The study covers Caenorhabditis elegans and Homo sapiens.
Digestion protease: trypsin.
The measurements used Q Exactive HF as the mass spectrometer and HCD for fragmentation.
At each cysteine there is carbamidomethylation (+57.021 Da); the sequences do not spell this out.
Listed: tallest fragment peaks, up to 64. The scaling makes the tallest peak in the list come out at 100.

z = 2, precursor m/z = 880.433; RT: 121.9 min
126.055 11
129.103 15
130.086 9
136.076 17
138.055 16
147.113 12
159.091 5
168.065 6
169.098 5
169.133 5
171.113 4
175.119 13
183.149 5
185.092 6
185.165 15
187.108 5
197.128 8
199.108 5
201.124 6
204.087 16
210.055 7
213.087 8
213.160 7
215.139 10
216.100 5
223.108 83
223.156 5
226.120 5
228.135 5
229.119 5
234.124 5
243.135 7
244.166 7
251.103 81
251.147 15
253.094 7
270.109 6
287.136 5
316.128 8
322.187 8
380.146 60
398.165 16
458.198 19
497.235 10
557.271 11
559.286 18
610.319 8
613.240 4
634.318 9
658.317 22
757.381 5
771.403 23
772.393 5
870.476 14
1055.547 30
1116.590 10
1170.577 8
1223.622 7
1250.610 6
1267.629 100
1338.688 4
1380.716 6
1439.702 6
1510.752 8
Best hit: SYELPDGQVITVGN[-17.0265]ER
Match confidence: 0.65
Not ruled out: none of these (0.35)
Neutral mass: 1758.851 Da
Annotated peaks:
136.076 → imm(Y)
175.119 → y1
185.092 → int PD-CO
185.165 → int VI-CO
197.128 → int IT-H2O
201.124 → int TV
213.087 → int PD
213.160 → int VI
215.139 → int IT
223.108 → a2
228.135 → int QV
243.135 → int EL
251.103 → b2
270.109 → int PDG
287.136 → y2-NH3
380.146 → b3
398.165 → int PDGQ
458.198 → y4
497.235 → int PDGQV
557.271 → y5
610.319 → int PDGQVI
634.318 → y12++
658.317 → y6
771.403 → y7
870.476 → y8
1055.547 → y10
1170.577 → y11
1250.610 → y12-NH3
1267.629 → y12
1380.716 → y13